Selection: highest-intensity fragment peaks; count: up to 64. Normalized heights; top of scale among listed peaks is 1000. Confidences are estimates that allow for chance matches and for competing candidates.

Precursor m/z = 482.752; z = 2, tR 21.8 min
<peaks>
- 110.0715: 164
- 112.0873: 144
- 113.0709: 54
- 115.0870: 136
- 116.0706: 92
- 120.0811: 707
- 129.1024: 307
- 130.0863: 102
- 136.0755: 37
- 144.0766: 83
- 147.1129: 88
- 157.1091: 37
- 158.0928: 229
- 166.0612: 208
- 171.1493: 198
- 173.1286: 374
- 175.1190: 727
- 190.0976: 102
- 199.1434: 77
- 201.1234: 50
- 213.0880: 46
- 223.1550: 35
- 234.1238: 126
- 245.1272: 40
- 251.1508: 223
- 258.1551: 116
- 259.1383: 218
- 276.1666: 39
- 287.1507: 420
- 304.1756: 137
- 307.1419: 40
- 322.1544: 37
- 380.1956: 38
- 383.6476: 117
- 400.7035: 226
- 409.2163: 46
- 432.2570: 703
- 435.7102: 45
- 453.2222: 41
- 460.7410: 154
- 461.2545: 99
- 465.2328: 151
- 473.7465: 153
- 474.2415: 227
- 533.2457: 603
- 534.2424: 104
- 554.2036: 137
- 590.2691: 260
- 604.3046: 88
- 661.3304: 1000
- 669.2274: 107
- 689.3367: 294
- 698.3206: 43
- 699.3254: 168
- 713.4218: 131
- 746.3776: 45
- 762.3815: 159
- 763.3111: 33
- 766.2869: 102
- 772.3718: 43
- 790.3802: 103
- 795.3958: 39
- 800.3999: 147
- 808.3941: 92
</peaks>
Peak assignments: y1 (175.1190), y2 (276.1666), y4 (432.2570), y6 (604.3046), y7 (661.3304), y8^2 (409.2163), b2 (304.1756), b5 (533.2457), b6 (590.2691), b7 (689.3367), b8 (790.3802), y1-18 (157.1091), y1-17 (158.0928), y2-18 (258.1551), y2-17 (259.1383), y8-17 (800.3999), y8-17^2 (400.7035), b2-17 (287.1507), b8-18 (772.3718), parent-18^2 (473.7465), parent-17^2 (474.2415), internal VT-28 (173.1286), internal VT (201.1234), immonium R-17 (112.0873), immonium F (120.0811)
Proposed sequence: FRGGDGVTR
Reliability: 99%
Formula: C40H65N15O13; Monoisotopic mass: 963.4886 Da; Cleavages seen: 7 of 8; Residues the ladder does not order: G4-D5

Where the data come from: Organism(s): Homo sapiens. Enzymatic digestion was performed using trypsin. The spectra were recorded on Q Exactive HF.